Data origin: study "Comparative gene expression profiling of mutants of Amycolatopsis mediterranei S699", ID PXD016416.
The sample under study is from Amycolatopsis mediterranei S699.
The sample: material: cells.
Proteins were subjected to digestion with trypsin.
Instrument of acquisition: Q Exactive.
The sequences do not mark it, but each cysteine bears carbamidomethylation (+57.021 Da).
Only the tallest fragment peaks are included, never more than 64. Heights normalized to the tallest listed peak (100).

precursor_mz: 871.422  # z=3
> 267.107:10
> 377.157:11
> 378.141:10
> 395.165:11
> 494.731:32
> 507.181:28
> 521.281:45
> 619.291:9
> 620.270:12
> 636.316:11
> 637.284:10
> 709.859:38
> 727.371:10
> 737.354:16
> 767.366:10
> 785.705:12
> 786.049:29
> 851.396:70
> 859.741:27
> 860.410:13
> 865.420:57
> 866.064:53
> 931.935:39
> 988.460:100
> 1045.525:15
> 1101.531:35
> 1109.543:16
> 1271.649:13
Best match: QEHELINNTDFGLLHNTDFAQR (almost certain, 99%)
Intensity explained: 79% | Cleavages seen: 12 of 21 | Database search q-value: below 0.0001 | Measured neutral mass: 2611.244 Da | Order not shown by the fragments: Q1-H3, E4-L5, N7-T9, G12-L13, F19-R22
Peak annotations: 988.460 (y8), 851.396 (y7), 865.420 (p-H2O(3+)), 521.281 (y4), 931.935 (y16(2+)), 709.859 (y12(2+)), 1101.531 (y9), 494.731 (y8(2+)), 507.181 (b4-NH3), 737.354 (y6), 1109.543 (y19(2+)), 1271.649 (y11), 620.270 (b5-NH3), 395.165 (b3), 636.316 (y5), 377.157 (b3-H2O), 378.141 (b3-NH3), 637.284 (b5), 767.366 (y13(2+)), 267.107 (int(EH)), 619.291 (b5-H2O)